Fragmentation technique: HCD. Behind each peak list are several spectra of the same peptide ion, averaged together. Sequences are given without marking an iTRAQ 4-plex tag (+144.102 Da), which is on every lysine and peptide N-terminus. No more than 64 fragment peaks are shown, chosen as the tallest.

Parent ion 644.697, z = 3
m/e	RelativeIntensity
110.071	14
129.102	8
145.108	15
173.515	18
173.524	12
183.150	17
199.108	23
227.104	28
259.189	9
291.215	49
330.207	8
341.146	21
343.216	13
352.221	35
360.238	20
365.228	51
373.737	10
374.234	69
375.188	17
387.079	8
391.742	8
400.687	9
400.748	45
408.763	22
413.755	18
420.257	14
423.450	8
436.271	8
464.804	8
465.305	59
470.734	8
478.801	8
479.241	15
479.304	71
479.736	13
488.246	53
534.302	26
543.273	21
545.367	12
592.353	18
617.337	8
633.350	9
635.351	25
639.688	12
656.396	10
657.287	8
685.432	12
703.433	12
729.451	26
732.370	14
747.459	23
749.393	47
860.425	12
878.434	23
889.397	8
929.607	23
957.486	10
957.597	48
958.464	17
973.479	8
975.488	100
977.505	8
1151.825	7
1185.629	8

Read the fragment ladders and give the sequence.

The precursor sits at m/z 644.697 with charge 3+, so the neutral mass is 1931.069 Da.

Reading from the C-terminal end, the y series starts at water plus a proton (19.018):
y1 291.215: +272.197 = K(+144.10)
y2 420.257: +129.042 = E
y3 534.302: +114.045 = N
y4 635.351: +101.049 = T
y5 749.393: +114.042 = N
y6 878.434: +129.041 = E
y7 975.488: +97.054 = P
y9 1185.629: +210.141 = maybe L/I + P; order not shown
Difference between MH+ and the last y ion: 746.45 = a gap that this step does not resolve

b series (read from the N-terminus; start 1.007, a proton):
b2 545.367: +544.360 = maybe K(+144.10) + Q, after taking off the terminal +144.10; order not shown
b4 747.459: +202.092 = maybe A + M, or C + V, or T + T; order not shown
b6 957.597: +210.138 = maybe L/I + P; order not shown

The steps fix [544.360 Da][202.092 Da][210.138 Da]PENTNEK, where a mass stands for residues that they leave open.

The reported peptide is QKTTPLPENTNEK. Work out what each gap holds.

The gap of 544.360 is [iTRAQ4plex]-QK[iTRAQ4plex], calculated 544.358.
The gap of 202.092 is TT, calculated 202.095.
The gap of 210.138 is PL, calculated 210.137.
The whole peptide comes to 1931.069 Da, against 1931.069 measured.

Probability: 0.99
Fragment annotation: {"291.215": "y1 +K", "420.257": "y2 +E", "534.302": "y3 +N", "635.351": "y4 +T", "749.393": "y5 +N", "878.434": "y6 +E", "975.488": "y7 +P", "488.246": "y7^2+", "1185.629": "y9 +PL", "545.367": "b2 +QK", "747.459": "b4 +TT", "374.234": "b4^2+", "957.597": "b6 +PL", "479.304": "b6^2+", "592.353": "b8^2+ +PE", "617.337": "y4-H2O", "732.370": "y5-NH3", "860.425": "y6-H2O", "957.486": "y7-H2O", "958.464": "y7-NH3", "479.241": "y7-H2O^2+", "479.736": "y7-NH3^2+", "729.451": "b4-H2O", "365.228": "b4-H2O^2+", "413.755": "b5-H2O^2+", "929.607": "a6", "199.108": "int TP", "227.104": "int PE", "341.146": "int PEN", "145.108": "intact tag"}